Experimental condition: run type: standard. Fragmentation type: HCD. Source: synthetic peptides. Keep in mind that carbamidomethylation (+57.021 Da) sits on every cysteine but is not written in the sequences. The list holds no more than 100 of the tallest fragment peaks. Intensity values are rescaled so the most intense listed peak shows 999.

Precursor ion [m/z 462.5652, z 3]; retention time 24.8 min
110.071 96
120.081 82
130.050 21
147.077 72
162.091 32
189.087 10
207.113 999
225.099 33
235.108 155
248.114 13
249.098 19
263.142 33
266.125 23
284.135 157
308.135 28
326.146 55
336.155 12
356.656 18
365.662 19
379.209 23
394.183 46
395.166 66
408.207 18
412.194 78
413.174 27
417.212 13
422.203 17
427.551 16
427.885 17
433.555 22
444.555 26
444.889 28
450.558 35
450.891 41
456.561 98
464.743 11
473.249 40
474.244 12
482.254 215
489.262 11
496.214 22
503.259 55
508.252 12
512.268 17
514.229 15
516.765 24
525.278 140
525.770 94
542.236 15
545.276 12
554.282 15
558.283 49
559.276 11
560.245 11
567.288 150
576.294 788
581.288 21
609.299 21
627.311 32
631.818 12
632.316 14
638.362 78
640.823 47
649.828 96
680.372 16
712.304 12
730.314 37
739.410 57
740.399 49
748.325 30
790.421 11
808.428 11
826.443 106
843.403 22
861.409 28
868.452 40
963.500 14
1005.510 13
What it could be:
#1 SFTSHSTLIQHQ | confident
Elemental formula: C60H92N18O20
Theoretical neutral mass: 1384.6735 Da
Backbone bonds with an ion: 11 of 11
Order taken from the database: none
Identified fragments:
ion	m/z
immonium H	110.071
immonium F	120.081
y1-NH3	130.050
y1	147.077
int TS	189.087
a2	207.113
int SH	225.099
b2	235.108
y4++	263.142
y2-H2O	266.125
y2	284.135
int TSH-H2O	308.135
int TSH	326.146
b3	336.155
b7-H2O++	365.662
int IQH	379.209
y3-H2O	394.183
y3-NH3	395.166
y3	412.194
b8-H2O++	422.203
y11+++	433.555
precursor-H2O+++	456.561
y8-H2O++	473.249
y8++	482.254
y4-NH3	508.252
y9-H2O++	516.765
y4	525.278
y9++	525.770
b5-H2O	542.236
b5	560.245
y10-H2O++	567.288
y10++	576.294
y5	638.362
y11-H2O++	640.823
y11++	649.828
b7-H2O	730.314
y6	739.410
b7	748.325
y7-H2O	808.428
y7	826.443
b8-H2O	843.403
b8	861.409
y8	963.500